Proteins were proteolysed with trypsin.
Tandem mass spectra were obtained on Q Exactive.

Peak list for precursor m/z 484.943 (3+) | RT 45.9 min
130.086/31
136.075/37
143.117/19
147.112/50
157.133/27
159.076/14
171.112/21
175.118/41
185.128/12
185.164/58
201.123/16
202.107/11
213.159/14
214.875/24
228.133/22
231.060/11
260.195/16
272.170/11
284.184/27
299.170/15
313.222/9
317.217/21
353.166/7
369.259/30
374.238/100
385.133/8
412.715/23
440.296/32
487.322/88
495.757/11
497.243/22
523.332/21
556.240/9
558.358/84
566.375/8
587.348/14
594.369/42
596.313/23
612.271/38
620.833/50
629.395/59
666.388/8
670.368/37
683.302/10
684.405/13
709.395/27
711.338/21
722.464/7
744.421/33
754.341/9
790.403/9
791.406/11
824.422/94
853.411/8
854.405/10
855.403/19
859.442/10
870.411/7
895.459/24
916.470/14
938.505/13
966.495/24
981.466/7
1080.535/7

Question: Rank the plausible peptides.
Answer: LVRAPGN[Deamidated]DAAIGGLK [0.99]

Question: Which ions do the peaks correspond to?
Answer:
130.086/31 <y1-NH3>
136.075/37 <unassigned>
143.117/19 <IG-CO internal>
147.112/50 <y1>
157.133/27 <AI-CO internal>
159.076/14 <unassigned>
171.112/21 <IG internal>
175.118/41 <unassigned>
185.128/12 <AI internal>
185.164/58 <a2>
201.123/16 <unassigned>
202.107/11 <unassigned>
213.159/14 <b2>
214.875/24 <unassigned>
228.133/22 <IGG internal>
231.060/11 <N[Deamidated]D internal>
260.195/16 <y2>
272.170/11 <unassigned>
284.184/27 <unassigned>
299.170/15 <AIGG internal>
313.222/9 <unassigned>
317.217/21 <y3>
353.166/7 <unassigned>
369.259/30 <b3>
374.238/100 <y4>
385.133/8 <PGN[Deamidated]D internal>
412.715/23 <b8++>
440.296/32 <b4>
487.322/88 <y5>
495.757/11 <unassigned>
497.243/22 <unassigned>
523.332/21 <unassigned>
556.240/9 <unassigned>
558.358/84 <y6>
566.375/8 <a6>
587.348/14 <unassigned>
594.369/42 <b6>
596.313/23 <unassigned>
612.271/38 <unassigned>
620.833/50 <y13++>
629.395/59 <y7>
666.388/8 <unassigned>
670.368/37 <y14++>
683.302/10 <unassigned>
684.405/13 <unassigned>
709.395/27 <b7>
711.338/21 <unassigned>
722.464/7 <unassigned>
744.421/33 <y8>
754.341/9 <unassigned>
790.403/9 <unassigned>
791.406/11 <unassigned>
824.422/94 <b8>
853.411/8 <unassigned>
854.405/10 <unassigned>
855.403/19 <unassigned>
859.442/10 <y9>
870.411/7 <unassigned>
895.459/24 <b9>
916.470/14 <y10>
938.505/13 <a10>
966.495/24 <b10>
981.466/7 <unassigned>
1080.535/7 <unassigned>

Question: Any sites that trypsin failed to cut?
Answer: The chain stayed uncut after R3, which makes 1.

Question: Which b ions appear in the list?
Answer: b2, b3, b4, b6, b7, b8, b9 and b10.

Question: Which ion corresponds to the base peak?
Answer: The peak at m/z 374.238 is y4: the last 4 residues (GGLK), charge 1+.